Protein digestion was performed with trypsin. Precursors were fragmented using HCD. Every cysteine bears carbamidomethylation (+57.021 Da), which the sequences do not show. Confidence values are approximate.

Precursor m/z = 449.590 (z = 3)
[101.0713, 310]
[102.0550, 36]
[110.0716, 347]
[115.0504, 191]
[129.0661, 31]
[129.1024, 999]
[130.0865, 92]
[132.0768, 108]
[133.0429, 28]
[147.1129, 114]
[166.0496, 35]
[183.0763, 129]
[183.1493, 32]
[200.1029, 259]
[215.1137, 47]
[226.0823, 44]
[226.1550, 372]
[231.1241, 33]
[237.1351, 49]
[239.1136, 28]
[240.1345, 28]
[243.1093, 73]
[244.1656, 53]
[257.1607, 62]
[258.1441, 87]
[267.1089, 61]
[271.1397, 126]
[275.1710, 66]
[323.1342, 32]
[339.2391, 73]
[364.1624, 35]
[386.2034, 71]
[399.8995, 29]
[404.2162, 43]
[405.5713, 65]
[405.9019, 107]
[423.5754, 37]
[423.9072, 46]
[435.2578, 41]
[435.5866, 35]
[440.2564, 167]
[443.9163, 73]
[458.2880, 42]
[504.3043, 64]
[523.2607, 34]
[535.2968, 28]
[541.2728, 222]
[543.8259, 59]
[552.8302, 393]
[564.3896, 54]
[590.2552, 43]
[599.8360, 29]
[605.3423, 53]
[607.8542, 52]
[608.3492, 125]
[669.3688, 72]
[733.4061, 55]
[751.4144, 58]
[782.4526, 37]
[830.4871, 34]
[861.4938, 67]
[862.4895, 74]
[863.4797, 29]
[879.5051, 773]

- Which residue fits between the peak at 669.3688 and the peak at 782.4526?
  The match is leucine or isoleucine (L/I): gap 113.0838, residue mass 113.0841.

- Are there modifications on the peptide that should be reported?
  Yes, the following: carbamylation on the N-terminus.

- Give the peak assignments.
  147.11 y1 +K, 275.17 y2 +Q, 404.22 y3 +E, 541.27 y4 +H, 271.14 y4^2, 669.37 y5 +K, 782.45 y6 +L, 879.51 y7 +P, 440.26 y7^2, 504.30 y8^2 +K, 552.83 y9^2 +P, 115.05 b1 +[Carbamyl]-A, 243.11 b2 +Q, 129.10 y1-H2O, 130.09 y1-NH3, 257.16 y2-H2O, 258.14 y2-NH3, 386.20 y3-H2O, 523.26 y4-H2O, 861.49 y7-H2O, 543.83 y9-H2O^2, 607.85 y10-H2O^2, 608.35 y10-NH3^2, 226.08 b2-NH3, 323.13 b3-NH3, 215.11 a2, 443.92 precursor-NH3^3, 226.16 internal PK, 239.11 internal HE-CO, 267.11 internal HE, 339.24 internal KPL, 564.39 internal PKPLK, 605.34 internal PLKHE, 101.07 imm. Q, 102.06 imm. E, 110.07 imm. H, 862.49 y7-H2O 13C

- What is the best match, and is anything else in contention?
  1. [Carbamyl]-AQPKPLKHEQK [0.99]

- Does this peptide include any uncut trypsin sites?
  1, located after K7.

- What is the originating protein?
  FMR1-interacting protein NUFIP2 (NUFIP2, Q7Z417), residues 68 to 78.

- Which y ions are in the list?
  y1, y2, y3, y4, y5, y6, y7, y8 and y9.

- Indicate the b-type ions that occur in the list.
  b1 and b2.